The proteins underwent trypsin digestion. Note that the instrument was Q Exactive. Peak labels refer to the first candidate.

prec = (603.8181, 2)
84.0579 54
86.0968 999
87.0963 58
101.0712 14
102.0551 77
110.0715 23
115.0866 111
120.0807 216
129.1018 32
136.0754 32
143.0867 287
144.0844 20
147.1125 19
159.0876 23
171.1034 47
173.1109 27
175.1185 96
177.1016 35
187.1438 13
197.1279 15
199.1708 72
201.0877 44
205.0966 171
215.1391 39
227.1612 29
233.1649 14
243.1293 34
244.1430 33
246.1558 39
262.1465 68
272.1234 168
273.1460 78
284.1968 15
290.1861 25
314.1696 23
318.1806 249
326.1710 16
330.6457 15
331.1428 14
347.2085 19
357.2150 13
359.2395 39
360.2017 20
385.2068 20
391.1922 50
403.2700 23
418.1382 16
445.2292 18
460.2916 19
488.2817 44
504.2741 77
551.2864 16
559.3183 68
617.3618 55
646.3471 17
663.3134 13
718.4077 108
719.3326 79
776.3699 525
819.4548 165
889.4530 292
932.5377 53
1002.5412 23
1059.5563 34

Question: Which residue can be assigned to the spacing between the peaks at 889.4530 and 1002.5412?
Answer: They sit 113.0882 apart, and that matches leucine or isoleucine (L/I) (residue mass 113.0841).

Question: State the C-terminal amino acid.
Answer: It is arginine (R).

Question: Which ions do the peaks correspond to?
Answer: y1 +R 175.1185, y2 +A 246.1558, y3 +I 359.2395, y5 +AE 559.3183, y7 +GC[Carbamidomethyl] 776.3699, y8 +L 889.4530, y8(2+) 445.2292, y9 +I 1002.5412, y10 +G 1059.5563, b2 +FG 205.0966, b3 +I 318.1806, b5 +LG 488.2817, a2 177.1016, a3 290.1861, a5 460.2916, internal-AE 201.0877, internal-GIL 284.1968, internal-AEI 314.1696, internal-LGC[Carbamidomethyl] 331.1428, internal-GC[Carbamidomethyl]AE 418.1382, Imm-L/I 86.0968, Imm-E 102.0551, Imm-F 120.0807

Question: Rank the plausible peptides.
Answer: FGILGC[Carbamidomethyl]AEIAR
Chance of being right: 99%
Apparently also in the isolation window: AAELTTLLESR [z=2] - b3 272.1234, b4 385.2068, y3 391.1922, y4 504.2741, y5 617.3618, y6 718.4077, y7 819.4548, y8 932.5377